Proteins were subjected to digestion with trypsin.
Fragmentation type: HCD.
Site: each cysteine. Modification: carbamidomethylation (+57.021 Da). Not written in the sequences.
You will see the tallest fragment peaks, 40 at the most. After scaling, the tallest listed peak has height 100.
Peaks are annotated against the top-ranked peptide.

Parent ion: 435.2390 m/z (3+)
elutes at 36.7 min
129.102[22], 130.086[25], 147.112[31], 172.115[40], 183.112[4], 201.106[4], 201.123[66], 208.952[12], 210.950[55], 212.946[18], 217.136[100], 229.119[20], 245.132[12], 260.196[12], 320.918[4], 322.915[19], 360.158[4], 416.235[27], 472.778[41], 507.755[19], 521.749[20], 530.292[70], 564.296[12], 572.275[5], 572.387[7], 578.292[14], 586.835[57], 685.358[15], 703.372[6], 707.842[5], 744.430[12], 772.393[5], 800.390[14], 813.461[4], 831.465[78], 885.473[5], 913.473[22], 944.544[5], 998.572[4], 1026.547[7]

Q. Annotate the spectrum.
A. 129.102: y1-H2O+, 130.086: y1-NH3+, 147.112: y1+, 183.112: int(IS-H2O), 201.123: int(IS), 217.136: a2+, 229.119: int(LD), 245.132: b2+, 260.196: y2+, 360.158: b3+, 416.235: y8++, 472.778: y9++, 530.292: y10++, 572.387: y5+, 586.835: y11++, 744.430: y7+, 813.461: y8-H2O+, 831.465: y8+, 944.544: y9+

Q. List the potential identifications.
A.
#1 MLDISGDRGVLK [99%]

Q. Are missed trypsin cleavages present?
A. 1 in total, after R8.

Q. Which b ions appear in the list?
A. b2 and b3.

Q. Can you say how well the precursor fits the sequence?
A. Taking 435.2395 as the calculated m/z, the error equals -1.1 ppm.